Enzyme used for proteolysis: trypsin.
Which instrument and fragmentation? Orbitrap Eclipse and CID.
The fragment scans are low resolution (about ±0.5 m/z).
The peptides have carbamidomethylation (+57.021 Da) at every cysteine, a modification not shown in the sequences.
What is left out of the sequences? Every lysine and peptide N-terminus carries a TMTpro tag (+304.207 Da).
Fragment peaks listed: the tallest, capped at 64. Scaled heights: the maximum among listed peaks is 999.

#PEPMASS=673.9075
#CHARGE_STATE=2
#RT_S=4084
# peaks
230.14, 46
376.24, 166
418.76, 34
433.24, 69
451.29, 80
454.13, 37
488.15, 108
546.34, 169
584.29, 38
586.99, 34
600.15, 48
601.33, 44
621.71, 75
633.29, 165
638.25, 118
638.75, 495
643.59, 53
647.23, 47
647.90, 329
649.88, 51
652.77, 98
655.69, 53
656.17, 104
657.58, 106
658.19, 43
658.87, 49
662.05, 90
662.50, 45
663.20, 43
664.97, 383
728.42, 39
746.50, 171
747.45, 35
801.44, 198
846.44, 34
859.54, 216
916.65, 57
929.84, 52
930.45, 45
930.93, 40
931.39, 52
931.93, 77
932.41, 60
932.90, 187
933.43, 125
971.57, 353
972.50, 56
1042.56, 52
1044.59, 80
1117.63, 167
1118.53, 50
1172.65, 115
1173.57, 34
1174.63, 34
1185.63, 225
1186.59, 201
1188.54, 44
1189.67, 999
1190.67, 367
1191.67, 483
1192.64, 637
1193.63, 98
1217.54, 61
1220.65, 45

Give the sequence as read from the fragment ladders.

The precursor ion (m/z 673.9075, charge 2+) has a neutral mass of 1345.800 Da.

y series, read from the C-terminus, beginning at water plus a proton (19.018):
y? 488.15: +469.13 = a gap of unknown composition
y? 801.44: +313.29 = a gap of unknown composition
y? 971.57: +170.13 = a mass that would fit A + V, or G + L/I
Subtract the last y ion from the whole peptide (MH+): 375.24 = A with the terminal +304.21

Reading the b ions from the N-terminus, with a proton (1.007) as the start:
b1 376.24: +375.23 = A with the terminal +304.21
b2 433.24: +57.00 = G
b3 546.34: +113.10 = L/I
b4 633.29: +86.95 = S
b5 746.50: +113.21 = L/I
b6 859.54: +113.04 = L/I
b7 916.65: +57.11 = G
b8 1044.59: +127.94 = Q
b9 1172.65: +128.06 = Q
Subtract the last b ion from the whole peptide (MH+, less water): 156.15 = R

Result: AGLSLLGQQR, 1345.800 Da (calculated). The ladders do not distinguish L from I.

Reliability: 0.99
Peak identities: prec-H2O++ at 664.97; y9+ at 971.57; b6+ at 859.54; y7+ at 801.44; b5+ at 746.50; b3+ at 546.34; b1+ at 376.24; b4+ at 633.29; b9+ at 1172.65; y4+ at 488.15; b8+ at 1044.59; b2+ at 433.24; b7+ at 916.65; y9+ iso1 at 972.50; b5-H2O+ at 728.42; y5-NH3+ at 584.29; b5+ iso1 at 747.45; b9+ iso1 at 1173.57